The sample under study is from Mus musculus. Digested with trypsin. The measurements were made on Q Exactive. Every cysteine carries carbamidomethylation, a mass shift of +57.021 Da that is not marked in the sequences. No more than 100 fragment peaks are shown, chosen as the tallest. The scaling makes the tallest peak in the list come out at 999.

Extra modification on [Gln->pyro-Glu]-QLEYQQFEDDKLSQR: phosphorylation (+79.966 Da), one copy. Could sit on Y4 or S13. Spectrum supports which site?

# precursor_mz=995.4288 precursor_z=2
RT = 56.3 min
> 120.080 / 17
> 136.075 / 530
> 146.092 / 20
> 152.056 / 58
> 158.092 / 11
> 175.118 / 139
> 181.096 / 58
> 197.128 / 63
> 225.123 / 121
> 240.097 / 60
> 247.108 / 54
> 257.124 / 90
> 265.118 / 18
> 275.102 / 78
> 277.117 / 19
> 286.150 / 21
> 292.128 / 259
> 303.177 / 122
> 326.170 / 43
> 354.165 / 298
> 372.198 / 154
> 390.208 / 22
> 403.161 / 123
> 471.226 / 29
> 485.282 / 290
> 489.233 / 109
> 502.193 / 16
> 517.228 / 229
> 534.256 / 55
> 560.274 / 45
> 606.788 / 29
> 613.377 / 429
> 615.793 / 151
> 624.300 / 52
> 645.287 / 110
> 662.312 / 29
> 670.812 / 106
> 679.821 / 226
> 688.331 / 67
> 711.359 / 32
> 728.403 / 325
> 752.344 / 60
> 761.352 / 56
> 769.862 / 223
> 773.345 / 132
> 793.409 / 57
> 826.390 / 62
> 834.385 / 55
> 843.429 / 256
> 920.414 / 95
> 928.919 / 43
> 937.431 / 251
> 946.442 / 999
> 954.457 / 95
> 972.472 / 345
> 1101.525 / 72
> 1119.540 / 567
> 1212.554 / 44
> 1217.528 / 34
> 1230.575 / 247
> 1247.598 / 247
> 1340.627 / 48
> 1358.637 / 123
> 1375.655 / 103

What is seen for b4 at 517.228, b5 at 645.287 and b6 at 773.345 fits S13 and does not fit Y4. The modification sits at S13, so the peptide is [Gln->pyro-Glu]-QLEYQQFEDDKLS[Phospho]QR.

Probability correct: 99%
Ions assigned: 175.118 y1; 303.177 y2; 711.359 y5; 1217.528 y9; 225.123 b2; 354.165 b3; 517.228 b4; 645.287 b5; 773.345 b6; 920.414 b7; 158.092 y1-NH3; 286.150 y2-NH3; 372.198 y3-H3PO4; 485.282 y4-H3PO4; 613.377 y5-H3PO4; 728.403 y6-H3PO4; 843.429 y7-H3PO4; 972.472 y8-H3PO4; 1119.540 y9-H3PO4; 560.274 y9-H3PO4 2+; 1247.598 y10-H3PO4; 624.300 y10-H3PO4 2+; 1375.655 y11-H3PO4; 688.331 y11-H3PO4 2+; 769.862 y12-H3PO4 2+; 834.385 y13-H3PO4 2+; 197.128 a2; 326.170 a3; 489.233 a4; 946.442 precursor-H3PO4 2+; 257.124 int QQ; 277.117 int FE; 292.128 int YQ; 534.256 int LEYQ; 120.080 imm(F); 136.075 imm(Y)